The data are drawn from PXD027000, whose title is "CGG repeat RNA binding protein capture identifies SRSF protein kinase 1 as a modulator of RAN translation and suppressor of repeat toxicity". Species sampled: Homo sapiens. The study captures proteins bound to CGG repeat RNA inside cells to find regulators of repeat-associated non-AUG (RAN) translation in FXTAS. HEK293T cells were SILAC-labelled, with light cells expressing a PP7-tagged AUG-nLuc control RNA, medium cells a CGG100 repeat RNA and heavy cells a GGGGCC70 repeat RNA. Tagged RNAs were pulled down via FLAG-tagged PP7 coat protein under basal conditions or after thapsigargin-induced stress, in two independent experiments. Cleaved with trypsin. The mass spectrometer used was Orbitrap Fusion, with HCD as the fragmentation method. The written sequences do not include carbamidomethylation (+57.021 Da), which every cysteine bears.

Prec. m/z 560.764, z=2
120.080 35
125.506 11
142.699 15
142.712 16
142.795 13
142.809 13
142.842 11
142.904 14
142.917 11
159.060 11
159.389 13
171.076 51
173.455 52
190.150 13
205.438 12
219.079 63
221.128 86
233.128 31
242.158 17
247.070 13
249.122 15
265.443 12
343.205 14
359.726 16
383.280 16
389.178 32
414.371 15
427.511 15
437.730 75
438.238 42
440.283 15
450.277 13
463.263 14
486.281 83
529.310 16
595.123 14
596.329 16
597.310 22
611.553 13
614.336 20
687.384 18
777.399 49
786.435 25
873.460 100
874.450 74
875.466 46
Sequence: DMPYQPFSK(+8), 0.99
Modifications: a heavy SILAC label on K9 | Chemical formula: C45[13C]6H73N9[15N]2O15S | Bonds covered: 5 of 8 | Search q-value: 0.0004 | From protein: Eukaryotic translation initiation factor 3 subunit D (EIF3D, O15371) | Observed mass: 1119.513 Da | Residues the ladder does not order: D1-M2, P6-F7, S8-K9
Marked peaks:
120.080 35 imm. F
125.506 11 n/a
142.699 15 n/a
142.712 16 n/a
142.795 13 n/a
142.809 13 n/a
142.842 11 n/a
142.904 14 n/a
142.917 11 n/a
159.060 11 n/a
159.389 13 n/a
171.076 51 n/a
173.455 52 n/a
190.150 13 n/a
205.438 12 n/a
219.079 63 a2
221.128 86 n/a
233.128 31 n/a
242.158 17 y2
247.070 13 n/a
249.122 15 n/a
265.443 12 n/a
343.205 14 n/a
359.726 16 n/a
383.280 16 n/a
389.178 32 internal-PYQ
414.371 15 n/a
427.511 15 n/a
437.730 75 y7++
438.238 42 n/a
440.283 15 n/a
450.277 13 n/a
463.263 14 n/a
486.281 83 y4
529.310 16 n/a
595.123 14 n/a
596.329 16 y5-H2O
597.310 22 y5-NH3
611.553 13 n/a
614.336 20 y5
687.384 18 n/a
777.399 49 y6
786.435 25 n/a
873.460 100 n/a
874.450 74 y7
875.466 46 n/a